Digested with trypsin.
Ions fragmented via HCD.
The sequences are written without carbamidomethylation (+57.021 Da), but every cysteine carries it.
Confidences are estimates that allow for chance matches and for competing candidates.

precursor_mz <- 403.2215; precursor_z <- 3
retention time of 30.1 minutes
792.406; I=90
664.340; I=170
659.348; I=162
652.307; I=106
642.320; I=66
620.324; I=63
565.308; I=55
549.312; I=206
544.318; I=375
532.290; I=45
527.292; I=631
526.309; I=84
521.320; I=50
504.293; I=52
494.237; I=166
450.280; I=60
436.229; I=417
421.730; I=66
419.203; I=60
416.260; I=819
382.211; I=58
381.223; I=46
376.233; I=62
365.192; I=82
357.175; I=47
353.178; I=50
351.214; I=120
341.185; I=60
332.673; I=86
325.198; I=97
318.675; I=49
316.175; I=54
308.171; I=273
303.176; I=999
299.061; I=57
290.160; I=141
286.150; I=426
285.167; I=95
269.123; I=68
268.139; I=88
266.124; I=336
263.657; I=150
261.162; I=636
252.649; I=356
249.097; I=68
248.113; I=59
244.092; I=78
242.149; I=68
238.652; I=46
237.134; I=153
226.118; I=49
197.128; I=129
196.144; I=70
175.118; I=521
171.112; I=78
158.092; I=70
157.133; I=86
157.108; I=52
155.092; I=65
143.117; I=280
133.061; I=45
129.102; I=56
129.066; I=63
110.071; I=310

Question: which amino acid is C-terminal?
R = arginine.

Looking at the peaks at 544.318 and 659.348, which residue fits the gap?
The interval measures 115.030 and matches aspartate (D), residue mass 115.027.

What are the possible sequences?
AVHQIDQLQR
Match confidence: near certain, 99%

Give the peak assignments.
175.118 y1 +R
303.176 y2 +Q
416.260 y3 +L
544.318 y4 +Q
659.348 y5 +D
171.112 b2 +AV
308.171 b3 +H
436.229 b4 +Q
549.312 b5 +I
664.340 b6 +D
332.673 b6(2+)
157.108 y1-H2O
158.092 y1-NH3
285.167 y2-H2O
286.150 y2-NH3
526.309 y4-H2O
527.292 y4-NH3
642.320 y5-NH3
290.160 b3-H2O
419.203 b4-NH3
532.290 b5-NH3
143.117 a2
521.320 a5
237.134 int VH
242.149 int QI
244.092 int DQ
266.124 int HQ
357.175 int QID
365.192 int VHQ
494.237 int HQID
110.071 imm H

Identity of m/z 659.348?
m/z 659.348 is identified as y5, representing the last 5 residues (DQLQR), charge 1+.

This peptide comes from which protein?
Max dimerization protein 1 (MXD1, Q05195), residues 115 to 124.

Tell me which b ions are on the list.
b2, b3, b4, b5 and b6.

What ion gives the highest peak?
The signal at m/z 303.176 is annotated y2: the last 2 residues (QR), charge 1+.